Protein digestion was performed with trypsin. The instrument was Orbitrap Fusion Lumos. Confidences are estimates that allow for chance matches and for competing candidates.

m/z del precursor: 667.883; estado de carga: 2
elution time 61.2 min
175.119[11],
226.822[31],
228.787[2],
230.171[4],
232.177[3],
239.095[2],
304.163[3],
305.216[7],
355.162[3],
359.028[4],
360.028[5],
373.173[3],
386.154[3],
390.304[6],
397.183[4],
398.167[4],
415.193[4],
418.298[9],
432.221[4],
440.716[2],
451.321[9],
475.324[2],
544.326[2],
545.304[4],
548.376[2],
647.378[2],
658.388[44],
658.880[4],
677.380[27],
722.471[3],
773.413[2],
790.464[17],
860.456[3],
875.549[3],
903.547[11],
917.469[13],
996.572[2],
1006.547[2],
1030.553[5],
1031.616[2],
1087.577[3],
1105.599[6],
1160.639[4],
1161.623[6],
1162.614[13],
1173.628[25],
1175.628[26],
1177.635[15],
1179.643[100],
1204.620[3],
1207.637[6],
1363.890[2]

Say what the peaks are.
175.12 is y1; 304.16 is y2; 305.22 is cleaved tag; 373.17 is GSDL internal; 390.30 is a1; 415.19 is y3-NH3; 418.30 is b1; 432.22 is y3; 475.32 is b2; 545.30 is y4; 658.39 is y5; 658.88 is p-H2O^2; 677.38 is b4; 773.41 is y6; 790.46 is b5; 860.46 is y7; 875.55 is a6; 903.55 is b6; 917.47 is y8; 1031.62 is b7; 1160.64 is b8

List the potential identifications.
(+304.21)-LGSDLIQER, near certain, 99%